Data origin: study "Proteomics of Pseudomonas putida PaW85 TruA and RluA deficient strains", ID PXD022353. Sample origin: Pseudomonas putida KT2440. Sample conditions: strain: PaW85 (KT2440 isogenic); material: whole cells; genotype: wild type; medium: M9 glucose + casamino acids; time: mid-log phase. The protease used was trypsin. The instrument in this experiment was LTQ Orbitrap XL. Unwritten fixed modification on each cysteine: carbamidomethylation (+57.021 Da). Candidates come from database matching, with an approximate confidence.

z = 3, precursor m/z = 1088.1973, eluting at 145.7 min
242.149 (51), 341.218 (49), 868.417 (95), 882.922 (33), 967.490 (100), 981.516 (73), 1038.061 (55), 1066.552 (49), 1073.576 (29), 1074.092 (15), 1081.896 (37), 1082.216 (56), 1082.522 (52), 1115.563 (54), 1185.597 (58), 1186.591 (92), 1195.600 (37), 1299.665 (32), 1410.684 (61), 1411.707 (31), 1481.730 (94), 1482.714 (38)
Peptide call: QTAMHSELHKQIDYVASQEVVSTDFVGSR
ID confidence: low, 60%
Fragment matches:
- internal QI, 242.15
- y8, 868.42
- b15-NH3^2+, 882.92
- y9, 967.49
- y10, 1066.55
- precursor-NH3^3+, 1082.52
- y11, 1195.60
- y13, 1410.68
- y14, 1481.73